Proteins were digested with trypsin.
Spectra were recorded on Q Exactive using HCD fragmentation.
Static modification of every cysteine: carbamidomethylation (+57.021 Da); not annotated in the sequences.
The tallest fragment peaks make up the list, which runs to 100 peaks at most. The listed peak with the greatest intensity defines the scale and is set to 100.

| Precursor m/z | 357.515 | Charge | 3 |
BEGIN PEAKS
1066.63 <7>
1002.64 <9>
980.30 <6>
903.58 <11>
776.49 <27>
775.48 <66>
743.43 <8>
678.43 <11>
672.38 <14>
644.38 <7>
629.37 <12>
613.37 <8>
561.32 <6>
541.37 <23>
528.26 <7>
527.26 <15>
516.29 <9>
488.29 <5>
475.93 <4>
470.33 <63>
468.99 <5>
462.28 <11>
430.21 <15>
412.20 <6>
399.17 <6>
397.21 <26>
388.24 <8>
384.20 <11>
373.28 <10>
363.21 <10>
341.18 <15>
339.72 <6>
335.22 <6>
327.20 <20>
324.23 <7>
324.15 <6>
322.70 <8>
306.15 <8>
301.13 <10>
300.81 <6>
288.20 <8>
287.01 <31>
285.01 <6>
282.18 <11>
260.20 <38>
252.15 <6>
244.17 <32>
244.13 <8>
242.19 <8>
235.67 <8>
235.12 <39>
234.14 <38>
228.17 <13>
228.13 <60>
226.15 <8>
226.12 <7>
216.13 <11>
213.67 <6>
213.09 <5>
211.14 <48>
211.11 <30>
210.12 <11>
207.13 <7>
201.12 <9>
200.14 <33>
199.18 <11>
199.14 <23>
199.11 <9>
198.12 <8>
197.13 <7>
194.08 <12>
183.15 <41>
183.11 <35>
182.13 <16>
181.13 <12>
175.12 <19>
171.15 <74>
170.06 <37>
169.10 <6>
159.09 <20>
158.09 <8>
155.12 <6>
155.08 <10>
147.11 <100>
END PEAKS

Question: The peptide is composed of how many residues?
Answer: The peptide is 8 residues long.

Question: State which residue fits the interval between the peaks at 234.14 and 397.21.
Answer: Observed difference: 163.07. Matching residue: tyrosine (Y). Residue mass: 163.06.

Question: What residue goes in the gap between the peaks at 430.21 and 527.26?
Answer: Difference 97.05, in line with proline (P) (residue mass 97.05).

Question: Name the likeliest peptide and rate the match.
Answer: KWDPFYSK - 0.98

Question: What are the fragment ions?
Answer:
ion	m/z
y1	147.11
y2	234.14
y3	397.21
y3++	199.11
b2++	158.09
b3	430.21
b4	527.26
y2-H2O	216.13
b3-H2O	412.20
imm W	159.09
Likely also present: VVQVVKPHAPLIK/4 at m/z 357.73, with b2 199.14, y2 260.20, b3 327.20, y3 373.28, y4 470.33, y5 541.37, y6 678.43, y7 775.48, y8 903.58